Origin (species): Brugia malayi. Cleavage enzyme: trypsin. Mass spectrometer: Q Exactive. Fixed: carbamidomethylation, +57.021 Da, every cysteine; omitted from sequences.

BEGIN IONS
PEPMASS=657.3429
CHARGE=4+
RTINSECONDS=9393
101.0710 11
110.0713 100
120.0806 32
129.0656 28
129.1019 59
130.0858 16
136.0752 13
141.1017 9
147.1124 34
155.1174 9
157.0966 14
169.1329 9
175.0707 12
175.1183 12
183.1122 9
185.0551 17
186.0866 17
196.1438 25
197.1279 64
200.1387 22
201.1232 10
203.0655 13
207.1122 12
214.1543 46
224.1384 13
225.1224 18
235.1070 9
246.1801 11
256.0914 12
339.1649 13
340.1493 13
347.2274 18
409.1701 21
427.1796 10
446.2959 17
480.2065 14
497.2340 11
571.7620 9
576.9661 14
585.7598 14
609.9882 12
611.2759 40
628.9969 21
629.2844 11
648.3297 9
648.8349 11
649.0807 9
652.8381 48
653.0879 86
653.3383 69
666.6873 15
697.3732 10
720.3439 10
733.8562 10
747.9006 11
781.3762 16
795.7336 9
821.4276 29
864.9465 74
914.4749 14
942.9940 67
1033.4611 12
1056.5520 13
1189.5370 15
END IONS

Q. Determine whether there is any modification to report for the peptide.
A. None to report.

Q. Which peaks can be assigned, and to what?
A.
147.1124: y1+
246.1801: y2+
347.2274: y3+
446.2959: y4+
697.3732: y12++
747.9006: y13++
821.4276: y14++
864.9465: y15++
576.9661: y15+++
914.4749: y16++
609.9882: y16+++
942.9940: y17++
628.9969: y17+++
666.6873: y18+++
1056.5520: y19++
795.7336: y22+++
629.2844: b6+
129.1019: y1-H2O+
130.0858: y1-NH3+
224.1384: b2-H2O+
225.1224: b2-NH3+
339.1649: b3-H2O+
340.1493: b3-NH3+
427.1796: b4-NH3+
497.2340: b5-H2O+
611.2759: b6-H2O+
781.3762: b8-H2O+
101.0710: a1+
214.1543: a2+
652.8381: p-H2O++++
653.0879: p-NH3++++
157.0966: int GV
175.0707: int DS-CO
183.1122: int VT-H2O
185.0551: int DS-H2O
186.0866: int AN
201.1232: int VT
203.0655: int DS
207.1122: int SF-CO
235.1070: int SF
110.0713: imm H
120.0806: imm F
653.3383: p-NH3++++ M+1

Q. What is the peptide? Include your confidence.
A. QIDSANIGVSFTPREEGEHLVTVK
Confidence: 99%

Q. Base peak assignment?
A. The peak at m/z 110.0713 is assigned to imm H, which represents the immonium ion of histidine.

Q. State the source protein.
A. Bm6990 (Bm6990, A0A1U7F3R9), residues 1544 to 1567; number of other genes with the same peptide: 1.

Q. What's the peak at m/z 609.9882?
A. m/z 609.9882 is y16+++: the last 16 residues (VSFTPREEGEHLVTVK), charge 3+.